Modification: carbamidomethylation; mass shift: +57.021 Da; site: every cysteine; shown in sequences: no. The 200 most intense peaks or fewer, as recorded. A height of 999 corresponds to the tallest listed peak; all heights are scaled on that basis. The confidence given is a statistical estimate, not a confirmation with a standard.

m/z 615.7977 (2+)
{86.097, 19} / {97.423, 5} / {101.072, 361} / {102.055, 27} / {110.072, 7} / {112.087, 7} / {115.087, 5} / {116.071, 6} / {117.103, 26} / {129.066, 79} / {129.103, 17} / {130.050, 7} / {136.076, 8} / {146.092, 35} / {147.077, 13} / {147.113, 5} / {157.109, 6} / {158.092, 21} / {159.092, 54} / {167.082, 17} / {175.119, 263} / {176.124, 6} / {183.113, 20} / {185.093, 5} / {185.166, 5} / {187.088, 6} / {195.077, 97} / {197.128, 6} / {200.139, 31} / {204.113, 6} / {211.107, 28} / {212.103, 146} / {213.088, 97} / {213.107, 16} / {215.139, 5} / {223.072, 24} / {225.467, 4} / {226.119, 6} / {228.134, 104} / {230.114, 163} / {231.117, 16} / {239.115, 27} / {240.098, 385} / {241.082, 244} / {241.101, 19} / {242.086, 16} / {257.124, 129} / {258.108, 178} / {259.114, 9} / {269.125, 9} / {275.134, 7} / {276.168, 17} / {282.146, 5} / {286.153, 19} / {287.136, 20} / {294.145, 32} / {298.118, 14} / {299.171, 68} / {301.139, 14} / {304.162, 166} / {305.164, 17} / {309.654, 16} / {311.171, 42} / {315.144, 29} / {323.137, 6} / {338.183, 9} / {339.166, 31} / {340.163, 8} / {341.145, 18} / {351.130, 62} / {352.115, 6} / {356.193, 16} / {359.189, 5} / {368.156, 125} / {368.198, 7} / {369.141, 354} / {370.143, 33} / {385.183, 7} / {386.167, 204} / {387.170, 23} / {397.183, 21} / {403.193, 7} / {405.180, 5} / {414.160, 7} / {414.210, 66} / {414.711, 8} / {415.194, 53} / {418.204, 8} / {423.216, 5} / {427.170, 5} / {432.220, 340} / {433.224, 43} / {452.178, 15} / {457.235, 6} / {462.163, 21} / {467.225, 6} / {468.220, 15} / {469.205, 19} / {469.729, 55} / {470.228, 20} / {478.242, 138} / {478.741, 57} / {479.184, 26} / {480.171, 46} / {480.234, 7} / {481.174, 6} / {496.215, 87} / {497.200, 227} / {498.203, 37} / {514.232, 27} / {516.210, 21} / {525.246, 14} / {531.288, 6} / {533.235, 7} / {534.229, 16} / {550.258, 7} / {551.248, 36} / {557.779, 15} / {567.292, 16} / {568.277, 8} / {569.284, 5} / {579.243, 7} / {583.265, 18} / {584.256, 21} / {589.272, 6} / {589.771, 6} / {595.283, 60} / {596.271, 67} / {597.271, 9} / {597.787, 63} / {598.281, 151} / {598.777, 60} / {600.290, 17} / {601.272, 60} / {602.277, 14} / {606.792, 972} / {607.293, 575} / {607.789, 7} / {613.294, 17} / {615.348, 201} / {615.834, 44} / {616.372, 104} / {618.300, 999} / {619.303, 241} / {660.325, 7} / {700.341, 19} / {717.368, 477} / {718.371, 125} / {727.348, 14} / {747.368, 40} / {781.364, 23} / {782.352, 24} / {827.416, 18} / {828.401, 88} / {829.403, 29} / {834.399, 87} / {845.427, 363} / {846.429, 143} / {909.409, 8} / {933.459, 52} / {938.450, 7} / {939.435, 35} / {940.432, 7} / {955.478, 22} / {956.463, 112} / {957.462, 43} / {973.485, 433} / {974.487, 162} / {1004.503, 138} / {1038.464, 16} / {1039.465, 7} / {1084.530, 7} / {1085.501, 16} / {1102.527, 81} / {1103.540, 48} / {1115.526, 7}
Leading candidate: QEQQVWQER
Reliability: 0.99
Calculated mass: 1229.5789 Da; Mass error: +1.6 ppm; Share of listed intensity explained: 77%; Bonds covered: 8 of 8; Organism: Photorhabdus laumondii
Marked peaks: 101.072 a_1, 102.055 immonium E, 112.087 immonium R-NH3, 157.109 y_1-H2O, 158.092 y_1-NH3, 159.092 immonium W, 175.119 y_1, 176.124 y_1+i, 230.114 a_2, 231.117 a_2+i, 240.098 b_2-H2O, 241.082 b_2-NH3, 241.101 b_2-H2O+i, 242.086 b_2-NH3+i, 257.124 internal QQ, 258.108 b_2, 259.114 b_2+i, 286.153 y_2-H2O, 287.136 y_2-NH3, 301.139 y_4-NH3^2, 304.162 y_2, 305.164 y_2+i, 309.654 y_4^2, 315.144 internal WQ, 356.193 internal QQV, 359.189 y_5^2, 368.156 b_3-H2O, 369.141 b_3-NH3, 370.143 b_3-NH3+i, 386.167 b_3, 387.170 b_3+i, 414.210 y_3-H2O, 415.194 y_3-NH3, 423.216 y_6^2, 432.220 y_3, 433.224 y_3+i, 478.242 y_7-H2O^2, 478.741 y_7-H2O^2+i, 496.215 b_4-H2O, 497.200 b_4-NH3, 498.203 b_4-NH3+i, 595.283 b_5-H2O, 596.271 b_5-NH3, 597.271 b_5-NH3+i, 600.290 y_4-H2O, 601.272 y_4-NH3, 602.277 y_4-NH3+i, 606.792 p-H2O^2, 607.293 p-H2O^2+i, 607.789 p-H2O^2+2i, 613.294 b_5, 618.300 y_4, 619.303 y_4+i, 700.341 y_5-NH3, 717.368 y_5, 718.371 y_5+i, 781.364 b_6-H2O, 782.352 b_6-NH3, 827.416 y_6-H2O, 828.401 y_6-NH3, 829.403 y_6-NH3+i, 845.427 y_6, 846.429 y_6+i, 955.478 y_7-H2O, 956.463 y_7-NH3, 957.462 y_7-NH3+i, 973.485 y_7, 974.487 y_7+i, 1038.464 b_8-H2O, 1039.465 b_8-H2O+i, 1085.501 y_8-NH3, 1102.527 y_8, 1103.540 y_8+i
Apparently also in the isolation window: VQAVSSELGGER/2 at m/z 616.32, with 228.134 b_2, 299.171 b_3, 418.204 y_4, 531.288 y_5, 660.325 y_6, 747.368 y_7, 834.399 y_8, 933.459 y_9, 1004.503 y_10

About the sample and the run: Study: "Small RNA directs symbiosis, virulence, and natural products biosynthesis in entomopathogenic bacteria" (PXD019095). This one is from Photorhabdus laumondii. Digestion: trypsin. Which instrument? Q Exactive.